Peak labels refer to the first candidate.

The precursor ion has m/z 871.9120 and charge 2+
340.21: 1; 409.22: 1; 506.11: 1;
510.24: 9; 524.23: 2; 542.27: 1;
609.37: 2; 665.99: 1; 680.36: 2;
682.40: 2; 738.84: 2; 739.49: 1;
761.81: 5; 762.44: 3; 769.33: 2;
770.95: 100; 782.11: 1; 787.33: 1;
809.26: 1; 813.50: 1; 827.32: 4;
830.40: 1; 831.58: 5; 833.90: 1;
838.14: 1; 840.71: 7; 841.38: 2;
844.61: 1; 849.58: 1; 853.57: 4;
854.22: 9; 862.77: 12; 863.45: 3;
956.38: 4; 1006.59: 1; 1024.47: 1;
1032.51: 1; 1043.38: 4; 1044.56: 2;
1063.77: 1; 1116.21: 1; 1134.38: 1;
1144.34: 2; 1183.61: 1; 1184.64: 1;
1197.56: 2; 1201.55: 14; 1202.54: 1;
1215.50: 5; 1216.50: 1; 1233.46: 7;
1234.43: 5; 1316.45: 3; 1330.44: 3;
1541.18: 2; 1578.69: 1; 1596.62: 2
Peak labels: y4 (510.24), y6 (680.36), y7 (827.32), y8 (956.38), y9 (1043.38), y11 (1201.55), y12 (1330.44), y14^2 (770.95), b8 (787.33), b12 (1233.46), b15 (1596.62), y14-H2O^2 (761.81), b12-H2O (1215.50), b13-H2O (1316.45), parent-H2O^2 (862.77), y9 isotope (1044.56), y11 isotope (1202.54), b12-H2O isotope (1216.50), b12 isotope (1234.43)
Candidates:
* TTPLEGTSEM[Oxidation]AVTFDK	99%
Chemical formula: C74H119N17O29S
Calculated mass: 1741.8080 Da
Mass error: +0.8 ppm
Bond coverage: 9 of 15
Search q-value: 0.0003
Neutral mass: 1741.809 Da
Order not shown by the fragments: P3-L4, G6-T7, A11-V12, T13-D15

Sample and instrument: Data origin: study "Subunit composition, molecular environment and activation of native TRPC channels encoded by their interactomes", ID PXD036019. Species in the dataset: Mus musculus and Rattus norvegicus. The study characterises the subunit composition and interactomes of native TRPC channel complexes in rodent brain by affinity purification of solubilised plasma membrane fractions with TRPC isoform-specific antibodies, followed by LC-MS/MS. Purifications from rat and mouse brain use different detergents, and purifications from TRPC knockout mouse brains serve as specificity controls. Experimental condition: material: brain plasma membrane-enriched fraction; extract: solubilised in ComplexioLyte CL-91. The digest was prepared with trypsin. Fragment masses are of low resolution, good to about 0.5 m/z.